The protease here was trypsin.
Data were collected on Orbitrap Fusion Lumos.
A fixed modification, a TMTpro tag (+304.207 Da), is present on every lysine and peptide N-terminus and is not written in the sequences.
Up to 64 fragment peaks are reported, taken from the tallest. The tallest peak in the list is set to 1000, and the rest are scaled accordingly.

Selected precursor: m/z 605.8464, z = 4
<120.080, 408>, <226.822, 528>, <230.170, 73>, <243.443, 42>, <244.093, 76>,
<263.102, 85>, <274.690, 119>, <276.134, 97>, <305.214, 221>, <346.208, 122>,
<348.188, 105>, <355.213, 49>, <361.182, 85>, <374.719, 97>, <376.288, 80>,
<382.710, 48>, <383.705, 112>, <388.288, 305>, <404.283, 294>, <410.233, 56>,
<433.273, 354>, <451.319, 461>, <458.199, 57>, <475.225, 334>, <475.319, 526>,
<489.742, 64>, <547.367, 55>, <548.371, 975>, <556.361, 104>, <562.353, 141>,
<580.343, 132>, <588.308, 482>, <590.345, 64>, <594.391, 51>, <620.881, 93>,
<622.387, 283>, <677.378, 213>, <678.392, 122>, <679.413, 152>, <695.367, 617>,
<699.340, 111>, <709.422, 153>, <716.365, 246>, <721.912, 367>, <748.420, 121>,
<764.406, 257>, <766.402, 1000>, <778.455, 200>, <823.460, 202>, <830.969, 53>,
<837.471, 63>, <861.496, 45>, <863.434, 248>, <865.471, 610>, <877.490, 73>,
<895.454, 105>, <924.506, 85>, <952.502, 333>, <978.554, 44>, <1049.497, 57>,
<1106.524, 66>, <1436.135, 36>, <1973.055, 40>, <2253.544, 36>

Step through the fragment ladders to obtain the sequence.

The precursor at m/z 605.8464 with charge 4+ has a neutral mass of 2419.356 Da.

For the y series, read from the C-terminus and start from water plus a proton (19.018):
y1 451.319: +432.301 = K(+304.21)
y2 548.371: +97.052 = P
y3 679.413: +131.042 = M
How far from the last y ion to MH+? 1740.95 = an open gap

b ions: N-terminus first, starting mass one proton (1.007):
b1 433.273: +432.266 = Q with the terminal +304.21
b2 580.343: +147.070 = F
b3 695.367: +115.024 = D
b4 766.402: +71.035 = A
b5 865.471: +99.069 = V
b6 978.554: +113.083 = L/I

Between the cleavages of b 978.554 and y 679.413, by the precursor mass: 763.40 = an open gap

Result: QFDAVL[763.40]MPK, incomplete where a mass is shown. Any L could be I.

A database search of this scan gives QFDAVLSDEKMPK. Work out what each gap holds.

763.40 Da is SDEK(tmtpro), whose residues add up to 763.404.
The peptide's calculated mass is 2419.360 Da.

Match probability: 0.99
Fragment assignments: 766.402: b_4, 548.371: y_2, 695.367: b_3, 865.471: b_5, 451.319: y_1, 120.080: imm. F, 721.912: y_7++, 433.273: b_1, 764.406: int(SDEK), 305.214: whole tag, 677.378: int(DEK), 778.455: y_8++, 679.413: y_3, 562.353: int(EK), 580.343: b_2, 678.392: y_6++, 274.690: y_2++, 556.361: y_4++, 620.881: y_5++, 263.102: int(FD), 978.554: b_6
Apparently also in the isolation window: VAFSGGEFQLNADR, charge 3, m/z 605.65; its peaks: 361.182: y_3, 475.225: y_4, 475.319: b_2, 588.308: y_5, 622.387: b_3, 709.422: b_4, 716.365: y_6, 823.460: b_6, 863.434: y_7, 952.502: b_7, 1049.497: y_9, 1106.524: y_10